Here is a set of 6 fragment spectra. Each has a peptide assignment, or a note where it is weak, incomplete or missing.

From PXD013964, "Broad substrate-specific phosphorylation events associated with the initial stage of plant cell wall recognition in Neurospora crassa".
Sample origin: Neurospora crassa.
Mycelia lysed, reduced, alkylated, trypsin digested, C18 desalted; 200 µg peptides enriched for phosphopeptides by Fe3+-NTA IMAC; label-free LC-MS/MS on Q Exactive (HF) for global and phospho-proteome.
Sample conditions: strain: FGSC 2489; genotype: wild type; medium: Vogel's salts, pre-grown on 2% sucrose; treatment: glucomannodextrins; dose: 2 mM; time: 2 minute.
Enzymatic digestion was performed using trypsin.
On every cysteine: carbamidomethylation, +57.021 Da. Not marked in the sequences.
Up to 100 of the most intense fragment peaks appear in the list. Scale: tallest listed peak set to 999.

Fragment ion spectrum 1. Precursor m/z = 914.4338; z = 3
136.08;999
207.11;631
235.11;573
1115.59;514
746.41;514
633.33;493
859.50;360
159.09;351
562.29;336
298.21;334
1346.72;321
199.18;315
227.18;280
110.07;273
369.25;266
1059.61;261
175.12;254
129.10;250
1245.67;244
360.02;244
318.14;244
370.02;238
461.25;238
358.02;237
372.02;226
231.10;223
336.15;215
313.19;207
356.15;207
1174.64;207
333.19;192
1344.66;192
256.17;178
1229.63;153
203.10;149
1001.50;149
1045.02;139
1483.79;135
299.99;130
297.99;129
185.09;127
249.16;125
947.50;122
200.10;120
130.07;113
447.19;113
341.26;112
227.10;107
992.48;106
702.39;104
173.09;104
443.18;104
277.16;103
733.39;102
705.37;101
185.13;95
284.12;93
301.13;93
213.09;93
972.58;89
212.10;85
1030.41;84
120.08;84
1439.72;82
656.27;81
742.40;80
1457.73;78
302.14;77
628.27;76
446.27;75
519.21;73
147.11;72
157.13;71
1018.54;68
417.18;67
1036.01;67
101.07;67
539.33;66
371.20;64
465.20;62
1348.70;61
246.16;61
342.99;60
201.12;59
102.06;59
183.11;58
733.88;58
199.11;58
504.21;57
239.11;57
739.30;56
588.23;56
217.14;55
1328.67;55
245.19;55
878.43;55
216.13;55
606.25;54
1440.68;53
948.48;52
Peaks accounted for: y1 +R = 175.12 | y2 +A = 246.16 | y3 +S = 333.19 | y5 +GA = 461.25 | y6 +T = 562.29 | y7 +A = 633.33 | y8 +L = 746.41 | y9 +I = 859.50 | y10 +I = 972.58 | y11 +S = 1059.61 | y12 +D = 1174.64 | y13 +A = 1245.67 | y14 +T = 1346.72 | y15 +H = 1483.79 | y15^2+ = 742.40 | y19^2+ = 1001.50 | y20^2+ +S = 1045.02 | b2 +YA = 235.11 | b3 +T = 336.15 | b4 +E = 465.20 | y15-18^2+ = 733.39 | y15-17^2+ = 733.88 | y19-18^2+ = 992.48 | y20-18^2+ = 1036.01 | b3-18 = 318.14 | b4-18 = 447.19 | a2 = 207.11 | LA-28 internal = 157.13 | AT internal = 173.09 | SI-18 internal = 183.11 | SP internal = 185.09 | LA internal = 185.13 | PE-28 internal = 199.11 | II-28 internal = 199.18 | SI internal = 201.12 | TE-28 internal = 203.10 | TE-18 internal = 213.09 | PE internal = 227.10 | II internal = 227.18 | TE internal = 231.10 | HT internal = 239.11 | ATE-18 internal = 284.12 | ILA internal = 298.21 | YH internal = 301.13 | ATE internal = 302.14 | PEE internal = 356.15 | TEW internal = 417.18 | SPEE internal = 443.18 | TEWS internal = 504.21 | PEEY internal = 519.21 | PEEYH internal = 656.27 | imm(E) = 102.06 | imm(H) = 110.07 | imm(Y) = 136.08 | imm(W) = 159.09
Peptide call: YATEWSPEEYHTADSIILATGASAR with an M+2 precursor
ID confidence: 0.99
Other contenders: -
From protein: Thioredoxin reductase (cys-9, P51978)
Protein positions: 98-122
Species: Neurospora crassa

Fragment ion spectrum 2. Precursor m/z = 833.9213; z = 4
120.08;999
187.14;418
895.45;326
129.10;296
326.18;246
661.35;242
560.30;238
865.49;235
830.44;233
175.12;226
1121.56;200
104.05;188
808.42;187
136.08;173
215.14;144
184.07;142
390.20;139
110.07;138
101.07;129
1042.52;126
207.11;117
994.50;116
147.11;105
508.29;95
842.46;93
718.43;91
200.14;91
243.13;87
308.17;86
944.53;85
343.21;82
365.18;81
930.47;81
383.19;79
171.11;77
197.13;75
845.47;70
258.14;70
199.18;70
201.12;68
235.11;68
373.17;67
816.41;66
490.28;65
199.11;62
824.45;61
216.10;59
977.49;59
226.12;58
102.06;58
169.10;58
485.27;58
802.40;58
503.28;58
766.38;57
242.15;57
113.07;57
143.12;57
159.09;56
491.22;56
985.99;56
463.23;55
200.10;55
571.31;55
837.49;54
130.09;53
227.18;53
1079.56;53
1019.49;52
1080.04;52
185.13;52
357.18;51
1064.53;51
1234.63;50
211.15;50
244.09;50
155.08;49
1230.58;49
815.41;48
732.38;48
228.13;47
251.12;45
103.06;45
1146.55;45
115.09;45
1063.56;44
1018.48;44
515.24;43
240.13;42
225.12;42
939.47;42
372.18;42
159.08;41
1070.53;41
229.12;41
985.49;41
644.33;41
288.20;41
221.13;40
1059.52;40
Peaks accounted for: y1 +K = 147.11 | y3 +NE = 390.20 | y4 +L = 503.28 | y5 +G = 560.30 | y6 +T = 661.35 | y7 +F = 808.42 | y8 +S = 895.45 | y9 +F = 1042.52 | y11 +GM = 1230.58 | b2 +AK = 200.14 | b5 +LEE = 571.31 | b8 +LGT = 842.46 | b17^2+ = 930.47 | b18^2+ +Q = 994.50 | b20^2+ +IG = 1079.56 | y1-18 = 129.10 | y1-17 = 130.09 | y2-18 = 258.14 | y3-17 = 373.17 | y4-18 = 485.27 | y6-17 = 644.33 | b8-18 = 824.45 | b18-18^2+ = 985.49 | b18-17^2+ = 985.99 | b20-18^2+ = 1070.53 | DQI internal = 357.18 | LEE internal = 372.18 | imm(Q) = 101.07 | imm(E) = 102.06 | imm(M) = 104.05 | imm(H) = 110.07 | imm(F) = 120.08 | imm(W) = 159.09
Peptide call: AKLEELGTPGPWNHITDQIGMFSFTGLNEK with an M+2 precursor
ID confidence: 0.95
Other contenders: -
From protein: Aspartate aminotransferase (NCU07941, Q7S9X7)
Protein positions: 409-438
Species: Neurospora crassa

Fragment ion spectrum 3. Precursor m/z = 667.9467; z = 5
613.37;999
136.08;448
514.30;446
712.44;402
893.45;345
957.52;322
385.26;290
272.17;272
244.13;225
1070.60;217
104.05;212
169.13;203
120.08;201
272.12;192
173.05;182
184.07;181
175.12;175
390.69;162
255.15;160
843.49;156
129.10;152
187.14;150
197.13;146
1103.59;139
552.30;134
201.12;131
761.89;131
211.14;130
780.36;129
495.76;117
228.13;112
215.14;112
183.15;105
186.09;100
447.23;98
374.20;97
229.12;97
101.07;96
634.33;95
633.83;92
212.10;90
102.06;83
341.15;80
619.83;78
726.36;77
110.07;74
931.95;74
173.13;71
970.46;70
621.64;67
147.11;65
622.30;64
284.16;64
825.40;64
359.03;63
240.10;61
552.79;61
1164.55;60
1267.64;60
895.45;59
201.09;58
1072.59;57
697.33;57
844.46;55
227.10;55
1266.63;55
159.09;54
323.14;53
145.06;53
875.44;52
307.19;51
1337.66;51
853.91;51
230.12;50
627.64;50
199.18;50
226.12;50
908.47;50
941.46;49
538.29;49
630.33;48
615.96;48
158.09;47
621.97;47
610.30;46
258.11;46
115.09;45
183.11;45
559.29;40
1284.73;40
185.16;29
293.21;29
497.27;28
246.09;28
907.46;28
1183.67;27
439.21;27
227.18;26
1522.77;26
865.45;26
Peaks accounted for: y1 +R = 175.12 | y2 +P = 272.17 | y3 +I = 385.26 | y4 +E = 514.30 | y5 +V = 613.37 | y5^2+ = 307.19 | y6 +V = 712.44 | y7 +M = 843.49 | y8 +N = 957.52 | y9 +L = 1070.60 | y10 +I = 1183.67 | y11 +T = 1284.73 | b2 +DG = 173.05 | b3 +V = 272.12 | b11 = 1164.55 | y1-17 = 158.09 | y2-17 = 255.15 | y4-17 = 497.27 | b7-18 = 634.33 | b12-18^2+ = 622.30 | a2 = 145.06 | a3 = 244.13 | VP-28 internal = 169.13 | IP-28 internal = 183.15 | AN internal = 186.09 | TI-28 internal = 187.14 | VP internal = 197.13 | IL-28 internal = 199.18 | AE internal = 201.09 | DI-28 internal = 201.12 | IP internal = 211.14 | QT-18 internal = 212.10 | TI internal = 215.14 | IL internal = 227.18 | LN internal = 228.13 | DI internal = 229.12 | QT internal = 230.12 | EQ-18 internal = 240.10 | NM internal = 246.09 | EQ internal = 258.11 | PVS internal = 284.16 | PLY internal = 374.20 | PLYAN internal = 559.29 | PFHDI internal = 610.30 | PLYANA internal = 630.33 | imm(Q) = 101.07 | imm(E) = 102.06 | imm(M) = 104.05 | imm(H) = 110.07 | imm(F) = 120.08 | imm(Y) = 136.08
Peptide call: DGVPVSPFHDIPLYANAEQTILNMVVEIPR with an M+1 precursor
ID confidence: 0.50
Other contenders: DGVPVSPFHDIPLYAN(deam)AEQTILNMVVEIPR (0.35); DGVPVSPFHDIPLYANAEQ(deam)TILNMVVEIPR (0.05)
The extra dalton could be deamidation or an isotope peak.
From protein: Inorganic pyrophosphatase (ipp-1, Q6MVH7)
Protein positions: 25-54
Species: Neurospora crassa

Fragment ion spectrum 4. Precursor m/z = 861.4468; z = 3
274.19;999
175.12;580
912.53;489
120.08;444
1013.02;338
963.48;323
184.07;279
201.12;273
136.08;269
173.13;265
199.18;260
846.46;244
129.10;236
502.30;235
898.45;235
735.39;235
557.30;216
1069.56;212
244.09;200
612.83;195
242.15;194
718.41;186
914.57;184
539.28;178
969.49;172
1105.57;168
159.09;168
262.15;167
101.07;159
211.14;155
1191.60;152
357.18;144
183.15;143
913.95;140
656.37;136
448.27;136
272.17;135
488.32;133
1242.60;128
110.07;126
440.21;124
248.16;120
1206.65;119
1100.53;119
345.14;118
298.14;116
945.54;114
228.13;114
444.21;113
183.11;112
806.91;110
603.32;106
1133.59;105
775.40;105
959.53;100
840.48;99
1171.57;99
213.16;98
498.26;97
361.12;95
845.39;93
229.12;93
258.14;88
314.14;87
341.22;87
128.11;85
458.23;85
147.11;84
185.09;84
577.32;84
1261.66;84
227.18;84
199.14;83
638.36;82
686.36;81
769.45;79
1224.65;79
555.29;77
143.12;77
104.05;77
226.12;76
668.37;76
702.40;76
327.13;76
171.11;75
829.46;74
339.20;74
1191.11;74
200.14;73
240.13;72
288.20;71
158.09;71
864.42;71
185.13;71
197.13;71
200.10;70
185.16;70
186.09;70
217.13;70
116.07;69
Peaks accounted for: y1 +K = 147.11 | y2 +T = 248.16 | y4 +SI = 448.27 | y5 +E = 577.32 | y7 +GT = 735.39 | y8 +Y = 898.45 | y9 +A = 969.49 | y20^2+ = 963.48 | y21^2+ +V = 1013.02 | y22^2+ +I = 1069.56 | b3 +VGA = 228.13 | b4 +E = 357.18 | b5 +S = 444.21 | b6 +I = 557.30 | b7 +V = 656.37 | b8 +L = 769.45 | b9 +A = 840.48 | b14 = 1224.65 | y2-17^2+ = 116.07 | b6-18 = 539.28 | b14-18 = 1206.65 | a2 = 129.10 | a3 = 200.14 | AGG internal = 186.09 | LAG internal = 242.15 | GGAQ internal = 314.14 | VLAG internal = 341.22 | GAES internal = 345.14 | imm(Q) = 101.07 | imm(M) = 104.05 | imm(Y) = 136.08
Peptide call: VGAESIVLAGGAQAVAAM(ox)AYGTESITK with an M+1 precursor
ID confidence: 0.99
Other contenders: -
From protein: Histidine biosynthesis trifunctional protein (his-3, P07685)
Protein positions: 609-635
Species: Neurospora crassa

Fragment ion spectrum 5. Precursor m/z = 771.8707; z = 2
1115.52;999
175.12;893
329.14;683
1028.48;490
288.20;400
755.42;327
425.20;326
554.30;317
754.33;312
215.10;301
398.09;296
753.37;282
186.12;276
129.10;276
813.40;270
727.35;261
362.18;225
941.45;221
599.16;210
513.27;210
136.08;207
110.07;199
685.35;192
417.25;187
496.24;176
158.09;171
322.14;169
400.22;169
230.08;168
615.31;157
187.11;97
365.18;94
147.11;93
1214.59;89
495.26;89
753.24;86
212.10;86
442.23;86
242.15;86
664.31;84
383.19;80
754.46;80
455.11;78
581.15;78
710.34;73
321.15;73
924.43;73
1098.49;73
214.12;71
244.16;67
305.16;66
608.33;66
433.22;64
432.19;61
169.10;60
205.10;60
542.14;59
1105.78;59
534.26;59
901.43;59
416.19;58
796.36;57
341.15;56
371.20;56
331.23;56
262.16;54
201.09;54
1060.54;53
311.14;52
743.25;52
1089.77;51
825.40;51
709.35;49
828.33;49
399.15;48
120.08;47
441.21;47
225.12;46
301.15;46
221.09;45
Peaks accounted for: y1 +R = 175.12 | y2 +I = 288.20 | y3 +E = 417.25 | y4 +H = 554.30 | y5 +M = 685.35 | y6 +Q = 813.40 | y7 +Q = 941.45 | y8 +S = 1028.48 | y9 +S = 1115.52 | y10 +V = 1214.59 | b2 +VD = 215.10 | b3 +N = 329.14 | y1-17 = 158.09 | y3-17 = 400.22 | y7-17 = 924.43 | y9-17 = 1098.49 | b3-18 = 311.14 | a2 = 187.11 | a3 = 301.15 | NV-28 internal = 186.12 | NV internal = 214.12 | DN internal = 230.08 | imm(H) = 110.07
Peptide call: VDNVSSQQMHEIR
ID confidence: 0.99
Other contenders: -
Error: +0.8 ppm
From protein: Large ribosomal subunit protein uL10 (p0, Q96TJ5)
Protein positions: 30-42
Species: Neurospora crassa
Specificity: one end was not made by the enzyme

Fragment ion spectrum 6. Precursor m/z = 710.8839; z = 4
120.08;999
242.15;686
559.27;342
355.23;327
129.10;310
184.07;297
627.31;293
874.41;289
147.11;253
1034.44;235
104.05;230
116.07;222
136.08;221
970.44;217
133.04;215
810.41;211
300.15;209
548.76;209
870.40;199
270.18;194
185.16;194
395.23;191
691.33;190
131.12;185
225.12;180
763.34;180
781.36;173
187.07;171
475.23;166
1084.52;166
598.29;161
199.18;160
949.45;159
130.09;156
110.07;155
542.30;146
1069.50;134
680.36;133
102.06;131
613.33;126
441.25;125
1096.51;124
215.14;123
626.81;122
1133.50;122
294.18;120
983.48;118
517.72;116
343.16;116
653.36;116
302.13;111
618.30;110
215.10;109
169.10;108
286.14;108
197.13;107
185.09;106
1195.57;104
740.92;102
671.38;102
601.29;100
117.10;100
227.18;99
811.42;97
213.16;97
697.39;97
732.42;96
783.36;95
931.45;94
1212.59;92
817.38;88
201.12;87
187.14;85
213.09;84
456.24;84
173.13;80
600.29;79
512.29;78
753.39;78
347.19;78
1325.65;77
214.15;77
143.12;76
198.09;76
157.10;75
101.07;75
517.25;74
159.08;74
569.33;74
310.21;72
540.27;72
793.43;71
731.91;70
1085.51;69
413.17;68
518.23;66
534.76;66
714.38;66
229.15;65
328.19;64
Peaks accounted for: y1 +K = 147.11 | y2 +F = 294.18 | y3 +T = 395.23 | y4 +F = 542.30 | y5 +A = 613.33 | y7 +GM(ox) = 817.38 | y8 +G = 874.41 | y9 +C = 1034.44 | y9^2+ = 517.72 | y10 +V = 1133.50 | b2 +IQ = 242.15 | b3 +L = 355.23 | b6 +IDN = 697.39 | b13^2+ = 740.92 | y1-18 = 129.10 | y1-17 = 130.09 | y9-64 = 970.44 | b2-17 = 225.12 | b7-17 = 793.43 | b13-18^2+ = 731.91 | b13-17^2+ = 732.42 | a2 = 214.15 | IDN internal = 343.16 | LIDN internal = 456.24 | imm(Q) = 101.07 | imm(M) = 104.05 | imm(F) = 120.08 | imm(C(cam)) = 133.04
Peptide call: IQLIDNLLDKVNTLIVCGGM(ox)AFTFK with an M+1 precursor
ID confidence: 0.98
Other contenders: -
From protein: Phosphoglycerate kinase (pgk-1, P38667)
Protein positions: 221-245
Species: Neurospora crassa